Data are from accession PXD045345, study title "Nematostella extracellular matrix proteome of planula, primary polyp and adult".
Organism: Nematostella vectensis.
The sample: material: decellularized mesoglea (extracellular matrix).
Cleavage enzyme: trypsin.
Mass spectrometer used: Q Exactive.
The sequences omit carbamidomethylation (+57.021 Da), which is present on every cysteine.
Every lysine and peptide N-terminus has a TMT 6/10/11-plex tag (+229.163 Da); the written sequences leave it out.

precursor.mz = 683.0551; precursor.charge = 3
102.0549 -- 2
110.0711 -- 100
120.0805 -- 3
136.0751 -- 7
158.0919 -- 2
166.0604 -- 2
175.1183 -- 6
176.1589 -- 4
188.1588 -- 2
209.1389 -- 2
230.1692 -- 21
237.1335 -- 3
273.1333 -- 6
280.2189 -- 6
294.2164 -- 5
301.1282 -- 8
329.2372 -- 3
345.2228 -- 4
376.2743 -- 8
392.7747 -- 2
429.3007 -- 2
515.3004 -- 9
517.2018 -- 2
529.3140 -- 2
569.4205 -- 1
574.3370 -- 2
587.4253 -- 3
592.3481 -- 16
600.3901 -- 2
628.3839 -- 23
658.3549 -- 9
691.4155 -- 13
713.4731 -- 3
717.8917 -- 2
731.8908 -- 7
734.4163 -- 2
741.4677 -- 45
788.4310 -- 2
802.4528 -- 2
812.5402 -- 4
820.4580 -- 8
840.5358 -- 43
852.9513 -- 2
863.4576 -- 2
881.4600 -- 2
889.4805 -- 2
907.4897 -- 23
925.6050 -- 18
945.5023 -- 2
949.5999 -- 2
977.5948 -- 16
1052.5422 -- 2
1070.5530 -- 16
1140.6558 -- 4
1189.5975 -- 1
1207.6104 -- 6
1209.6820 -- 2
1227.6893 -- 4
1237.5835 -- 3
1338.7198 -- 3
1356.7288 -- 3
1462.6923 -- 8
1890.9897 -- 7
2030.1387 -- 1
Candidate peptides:
* VGELLVHYSEVESK (0.99)
Modifications: only the fixed ones
Formula: C87[13C]8H153N19[15N]2O28
Error: +1.5 ppm
Explained intensity: 79%
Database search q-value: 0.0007
Species: Nematostella vectensis
Precursor neutral mass: 2046.143 Da
Stretches of unproven order: G2-E3, E12-S13
Peak annotations:
376.2743  y1+
592.3481  y3+
691.4155  y4+
820.4580  y5+
907.4897  y6+
1070.5530  y7+
1207.6104  y8+
329.2372  b1+
515.3004  b3+
628.3839  b4+
741.4677  b5+
840.5358  b6+
977.5948  b7+
1140.6558  b8+
1227.6893  b9+
1356.7288  b10+
574.3370  y3-H2O+
802.4528  y5-H2O+
889.4805  y6-H2O+
1052.5422  y7-H2O+
1189.5975  y8-H2O+
1209.6820  b9-H2O+
1338.7198  b10-H2O+
600.3901  a4+
713.4731  a5+
812.5402  a6+
949.5999  a7+
209.1389  int VH-CO
237.1335  int VH
273.1333  int HY-CO
301.1282  int HY
517.2018  int HYSE
102.0549  E immonium
110.0711  H immonium
136.0751  Y immonium
230.1692  whole tag